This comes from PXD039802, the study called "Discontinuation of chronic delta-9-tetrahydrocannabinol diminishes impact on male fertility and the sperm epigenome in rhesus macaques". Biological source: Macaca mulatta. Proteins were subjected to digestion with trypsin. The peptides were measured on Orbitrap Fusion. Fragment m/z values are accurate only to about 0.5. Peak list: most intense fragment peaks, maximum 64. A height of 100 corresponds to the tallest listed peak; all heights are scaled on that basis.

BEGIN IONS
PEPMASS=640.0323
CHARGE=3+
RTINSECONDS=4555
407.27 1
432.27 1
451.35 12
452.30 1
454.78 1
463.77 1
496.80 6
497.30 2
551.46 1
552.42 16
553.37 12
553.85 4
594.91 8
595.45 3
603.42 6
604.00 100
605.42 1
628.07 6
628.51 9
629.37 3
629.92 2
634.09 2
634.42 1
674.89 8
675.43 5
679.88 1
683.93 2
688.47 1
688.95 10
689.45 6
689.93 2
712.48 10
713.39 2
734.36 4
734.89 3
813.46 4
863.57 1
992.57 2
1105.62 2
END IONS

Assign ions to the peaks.
451.35,y1
452.30,y1 iso1
496.80,b7++
552.42,y2
594.91,b9-H2O++
604.00,b9++
634.09,p-H2O+++
674.89,b10-H2O++
712.48,y3
713.39,y3 iso1
734.36,b11++
813.46,y4
863.57,b6
992.57,b7

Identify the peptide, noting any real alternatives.
(tmtpro)-TASSVIELTC(cam)TK(tmtpro)
Assignment confidence: almost certain, 99%

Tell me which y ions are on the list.
y1, y2, y3 and y4.

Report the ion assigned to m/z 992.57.
Assignment for m/z 992.57: b7, i.e. the first 7 residues (TASSVIE), charge 1+.